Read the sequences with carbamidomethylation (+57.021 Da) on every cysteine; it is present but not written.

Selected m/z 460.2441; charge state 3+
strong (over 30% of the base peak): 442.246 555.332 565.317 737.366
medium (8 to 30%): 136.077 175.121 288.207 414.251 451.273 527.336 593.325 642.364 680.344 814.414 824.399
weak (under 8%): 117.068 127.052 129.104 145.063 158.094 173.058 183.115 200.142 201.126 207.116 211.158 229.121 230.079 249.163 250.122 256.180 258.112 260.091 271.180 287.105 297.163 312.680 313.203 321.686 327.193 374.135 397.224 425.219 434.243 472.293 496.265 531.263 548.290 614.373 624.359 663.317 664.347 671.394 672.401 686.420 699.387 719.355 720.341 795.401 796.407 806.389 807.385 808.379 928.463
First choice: RVGELSGDNYLR
Assignment confidence: firm, 99%
Modified residues: none
Molecular formula: C58H95N19O20
Bond coverage: 10 of 11
From protein: Interleukin-17 receptor A (IL17RA, Q96F46)
Neutral mass: 1377.710 Da
Order taken from the database: R1-V2
Peak annotations: int SG-CO (117.068) | int SG-H2O (127.052) | immonium Y (136.077) | int SG (145.063) | y1-NH3 (158.094) | int GD (173.058) | y1 (175.121) | int LS-H2O (183.115) | int LS (201.126) | int DN (230.079) | b2 (256.180) | int SGD (260.091) | y2-NH3 (271.180) | int GDN (287.105) | y2 (288.207) | b6-H2O++ (312.680) | b3 (313.203) | b6++ (321.686) | int SGDN (374.135) | a4 (414.251) | b4-NH3 (425.219) | y3-NH3 (434.243) | b4 (442.246) | y3 (451.273) | a5 (527.336) | y4-NH3 (548.290) | b5 (555.332) | y4 (565.317) | a6 (614.373) | b6-H2O (624.359) | b6 (642.364) | y5-NH3 (663.317) | a7 (671.394) | y5 (680.344) | b7 (699.387) | y6-H2O (719.355) | y6-NH3 (720.341) | y6 (737.366) | b8-H2O (796.407) | y7-H2O (806.389) | b8 (814.414) | y7 (824.399) | b9 (928.463)

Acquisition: The sample originates from Homo sapiens. Precursors were fragmented using HCD.